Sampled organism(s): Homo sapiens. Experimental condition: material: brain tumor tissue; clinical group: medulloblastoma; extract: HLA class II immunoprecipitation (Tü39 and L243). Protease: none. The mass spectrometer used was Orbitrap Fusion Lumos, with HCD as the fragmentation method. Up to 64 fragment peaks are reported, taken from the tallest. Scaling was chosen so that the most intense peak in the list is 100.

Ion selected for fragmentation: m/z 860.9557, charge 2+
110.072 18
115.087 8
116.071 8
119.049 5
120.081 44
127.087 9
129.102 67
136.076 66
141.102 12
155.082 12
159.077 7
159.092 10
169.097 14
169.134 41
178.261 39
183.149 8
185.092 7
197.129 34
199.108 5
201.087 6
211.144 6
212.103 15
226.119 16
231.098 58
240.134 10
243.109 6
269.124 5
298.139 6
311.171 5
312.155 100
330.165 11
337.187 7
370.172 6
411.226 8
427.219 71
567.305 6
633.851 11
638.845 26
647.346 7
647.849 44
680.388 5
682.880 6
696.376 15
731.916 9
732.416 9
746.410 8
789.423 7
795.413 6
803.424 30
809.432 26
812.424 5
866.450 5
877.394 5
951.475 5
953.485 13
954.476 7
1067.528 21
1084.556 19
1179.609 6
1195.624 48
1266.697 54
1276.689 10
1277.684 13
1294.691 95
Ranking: {"(-17.03)-QIWRIEGSNKVPVDP": "99%"}
Calculated mass: 1719.8944 Da
Protein match: Gelsolin (GSN, P06396)
Protein's organism: Homo sapiens
Order not fixed by the main ion series: Q1-R4
Assigned peaks: 116.071 = y1, 231.098 = y2, 330.165 = y3, 427.219 = y4, 567.305 = b4, 680.388 = b5, 809.432 = b6, 866.450 = b7, 953.485 = b8, 1067.528 = b9, 1195.624 = b10, 1294.691 = b11, 647.849 = b11(2+), 696.376 = b12(2+), 803.424 = b14(2+), 312.155 = y3-H2O, 647.346 = y12-NH3(2+), 1276.689 = b11-H2O, 638.845 = b11-H2O(2+), 197.129 = a2, 1266.697 = a11, 411.226 = int(VPVD), 159.092 = immonium W, 1277.684 = b11-H2O+i